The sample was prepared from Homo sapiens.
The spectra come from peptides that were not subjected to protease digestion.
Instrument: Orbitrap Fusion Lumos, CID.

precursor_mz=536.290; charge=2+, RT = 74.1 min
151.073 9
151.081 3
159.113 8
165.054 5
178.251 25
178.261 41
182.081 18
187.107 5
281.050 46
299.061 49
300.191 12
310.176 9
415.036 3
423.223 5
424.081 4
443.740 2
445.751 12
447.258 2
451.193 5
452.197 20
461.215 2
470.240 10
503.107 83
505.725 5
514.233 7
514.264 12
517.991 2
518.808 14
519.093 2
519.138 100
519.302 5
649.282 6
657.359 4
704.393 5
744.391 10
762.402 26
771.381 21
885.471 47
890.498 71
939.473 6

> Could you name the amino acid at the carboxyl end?
Tyrosine, Y.

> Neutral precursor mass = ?
Neutral mass = 2 × (m/z − 1.00728) = 1070.565 Da.

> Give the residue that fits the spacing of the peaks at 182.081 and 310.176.
The residue mass of lysine (K) is 128.095, which matches the gap of 128.095.

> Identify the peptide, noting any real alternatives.
SVLDSFLKY (confidence 0.99)

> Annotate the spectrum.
{"a2": 159.113, "y1": 182.081, "b2": 187.107, "b3": 300.191, "y2": 310.176, "b8(2+)": 445.751, "y5": 657.359, "b7-H2O": 744.391, "b7": 762.402, "y7": 885.471, "b8": 890.498}

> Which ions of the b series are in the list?
b2, b3, b7 and b8.

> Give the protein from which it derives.
Spatacsin (SPG11, Q96JI7), residues 828 to 836.

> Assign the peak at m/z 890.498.
m/z 890.498, ion b8, the first 8 residues (SVLDSFLK), charge 1+.

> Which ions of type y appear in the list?
y1, y2, y5 and y7.